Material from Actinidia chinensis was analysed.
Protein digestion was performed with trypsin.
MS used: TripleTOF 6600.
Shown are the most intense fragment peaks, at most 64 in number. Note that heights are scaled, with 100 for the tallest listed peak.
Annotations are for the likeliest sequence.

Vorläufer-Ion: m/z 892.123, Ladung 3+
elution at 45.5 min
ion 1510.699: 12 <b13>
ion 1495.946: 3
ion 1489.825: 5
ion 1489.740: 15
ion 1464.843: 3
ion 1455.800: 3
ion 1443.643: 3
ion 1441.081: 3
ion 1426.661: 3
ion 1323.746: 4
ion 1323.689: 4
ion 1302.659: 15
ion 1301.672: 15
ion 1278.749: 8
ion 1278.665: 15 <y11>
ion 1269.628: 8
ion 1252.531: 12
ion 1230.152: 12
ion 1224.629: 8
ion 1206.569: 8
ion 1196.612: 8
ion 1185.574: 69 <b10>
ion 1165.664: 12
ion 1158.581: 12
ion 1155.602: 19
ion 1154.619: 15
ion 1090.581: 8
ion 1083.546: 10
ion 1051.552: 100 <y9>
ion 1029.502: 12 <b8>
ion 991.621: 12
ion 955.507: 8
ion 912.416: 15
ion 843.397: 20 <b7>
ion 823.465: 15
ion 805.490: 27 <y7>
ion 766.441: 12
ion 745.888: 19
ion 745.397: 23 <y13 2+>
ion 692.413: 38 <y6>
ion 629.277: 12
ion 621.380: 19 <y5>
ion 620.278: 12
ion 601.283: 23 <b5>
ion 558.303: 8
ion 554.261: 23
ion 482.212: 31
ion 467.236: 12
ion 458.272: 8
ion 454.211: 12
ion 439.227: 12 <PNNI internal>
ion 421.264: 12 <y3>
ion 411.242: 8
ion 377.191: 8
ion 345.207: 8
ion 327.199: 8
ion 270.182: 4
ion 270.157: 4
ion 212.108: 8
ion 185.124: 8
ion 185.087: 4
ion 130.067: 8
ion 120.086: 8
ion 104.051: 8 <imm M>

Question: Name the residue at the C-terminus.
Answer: R (arginine).

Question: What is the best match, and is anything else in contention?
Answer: DKEDILEWGVPNNIDMIALSFVR (prob. 0.99)

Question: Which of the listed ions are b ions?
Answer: b5, b7, b8, b10 and b13.

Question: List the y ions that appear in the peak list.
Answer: y3, y5, y6, y7, y9, y11 and y13.

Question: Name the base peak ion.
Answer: That's y9 at m/z 1051.552, in other words the last 9 residues (DMIALSFVR), charge 1+.